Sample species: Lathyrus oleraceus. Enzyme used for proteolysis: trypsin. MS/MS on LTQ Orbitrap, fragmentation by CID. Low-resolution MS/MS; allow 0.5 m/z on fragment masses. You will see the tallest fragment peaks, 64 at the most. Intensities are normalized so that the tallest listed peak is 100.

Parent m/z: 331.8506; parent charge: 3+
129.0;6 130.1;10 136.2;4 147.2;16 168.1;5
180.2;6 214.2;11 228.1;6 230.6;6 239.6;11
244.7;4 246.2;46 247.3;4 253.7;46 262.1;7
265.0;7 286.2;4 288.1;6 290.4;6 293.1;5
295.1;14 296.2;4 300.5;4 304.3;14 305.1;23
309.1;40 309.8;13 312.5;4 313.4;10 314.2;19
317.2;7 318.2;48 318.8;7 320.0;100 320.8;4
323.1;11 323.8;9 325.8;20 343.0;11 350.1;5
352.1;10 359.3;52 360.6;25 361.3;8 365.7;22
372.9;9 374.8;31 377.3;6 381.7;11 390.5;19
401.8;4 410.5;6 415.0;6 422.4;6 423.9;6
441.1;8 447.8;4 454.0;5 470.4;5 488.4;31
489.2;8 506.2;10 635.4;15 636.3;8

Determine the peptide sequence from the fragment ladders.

The precursor, m/z 331.8506 with charge state 3+, has neutral mass 992.530 Da.

y fragments, read from the C-terminus, starting with one water and one proton (19.018):
y1 147.2: +128.2 = K/Q
y2 246.2: +99.0 = V
y3 359.3: +113.1 = L/I
y4 488.4: +129.1 = E
Difference between MH+ and the last y ion: 505.1 = a gap, not read here

The b series is read from the N-terminus and starts from a proton (1.007):
b2 214.2: +213.2 = possibly G + R, or N + V
b3 377.3: +163.1 = Y
b4 506.2: +128.9 = E
b5 635.4: +129.2 = E
Going from the last b ion to the whole peptide (MH+ minus water): 340.1 = a gap, not read here

Result: <213.2>YEELV(K/Q), incomplete where a mass is shown. Leu and Ile weigh the same, so both are written L.

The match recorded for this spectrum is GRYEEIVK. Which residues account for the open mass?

GR accounts for the 213.2 gap (calc. 213.123).
The whole peptide comes to 992.529 Da, against 992.530 measured.

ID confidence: highly likely, 95%
Peak annotations: 359.3: y3, 318.2: b5^2+, 246.2: y2, 253.7: b4^2+, 309.1: y5^2+ or b5-H2O^2+, 374.8: b6^2+, 488.4: y4, 147.2: y1, 635.4: b5, 214.2: b2, 506.2: b4, 636.3: b5 13C, 489.2: y4 13C, 377.3: b3, 136.2: Y immonium